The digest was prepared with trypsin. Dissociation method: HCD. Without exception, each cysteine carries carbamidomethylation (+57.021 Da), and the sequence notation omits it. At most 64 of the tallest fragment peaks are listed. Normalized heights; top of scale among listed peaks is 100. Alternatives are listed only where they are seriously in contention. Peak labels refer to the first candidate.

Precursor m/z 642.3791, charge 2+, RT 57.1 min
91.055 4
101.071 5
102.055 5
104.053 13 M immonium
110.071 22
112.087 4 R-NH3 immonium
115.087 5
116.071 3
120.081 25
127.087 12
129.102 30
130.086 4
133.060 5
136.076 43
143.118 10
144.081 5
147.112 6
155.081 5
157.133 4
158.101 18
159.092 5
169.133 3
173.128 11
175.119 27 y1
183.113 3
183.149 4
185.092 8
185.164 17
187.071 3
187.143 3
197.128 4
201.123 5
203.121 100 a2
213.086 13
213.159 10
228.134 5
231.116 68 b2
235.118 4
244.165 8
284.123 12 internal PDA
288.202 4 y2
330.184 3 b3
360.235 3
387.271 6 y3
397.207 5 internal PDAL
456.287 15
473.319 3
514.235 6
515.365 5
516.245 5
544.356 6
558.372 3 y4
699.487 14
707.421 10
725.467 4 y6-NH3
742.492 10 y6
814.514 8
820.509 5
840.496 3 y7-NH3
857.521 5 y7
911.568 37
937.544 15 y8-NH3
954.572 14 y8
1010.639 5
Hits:
* MVVPDALK(carb)VLR	0.80
Precursor neutral mass: 1282.744 Da